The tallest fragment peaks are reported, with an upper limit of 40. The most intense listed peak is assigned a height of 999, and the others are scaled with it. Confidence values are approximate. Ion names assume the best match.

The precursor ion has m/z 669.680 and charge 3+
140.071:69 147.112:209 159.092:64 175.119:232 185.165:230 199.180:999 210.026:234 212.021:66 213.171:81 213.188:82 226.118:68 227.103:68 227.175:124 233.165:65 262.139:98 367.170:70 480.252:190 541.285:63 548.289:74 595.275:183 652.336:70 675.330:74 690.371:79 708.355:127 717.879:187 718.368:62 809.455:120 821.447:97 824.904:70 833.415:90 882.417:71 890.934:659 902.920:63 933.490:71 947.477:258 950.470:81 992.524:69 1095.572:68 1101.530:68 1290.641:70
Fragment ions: y1 147.112; y2 262.139; y4 480.252; y5 595.275; y6 708.355; y7 821.447; y8 950.470; y14 2+ 833.415; y15 2+ 890.934; y16 2+ 947.477; b2 227.175; y11-H2O 1290.641; y14-NH3 2+ 824.904; y15-NH3 2+ 882.417; a2 199.180
Assignment: LIDNN[Deamidated]KTEKEILDAFDK, 55%; else LIDN[Deamidated]NKTEKEILDAFDK, 40%
Protein's organism: Homo sapiens
Precursor neutral mass: 2006.018 Da

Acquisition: Organism(s): Homo sapiens. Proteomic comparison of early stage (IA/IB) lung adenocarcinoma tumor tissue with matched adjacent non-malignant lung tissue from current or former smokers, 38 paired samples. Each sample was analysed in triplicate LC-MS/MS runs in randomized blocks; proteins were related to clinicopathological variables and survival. Experimental condition: material: lung tissue; clinical group: adjacent non-malignant lung tissue; method: nanoLC-MS/MS, Q Exactive Plus, data-dependent, label-free. Digestion: trypsin. The fragmentation method was HCD.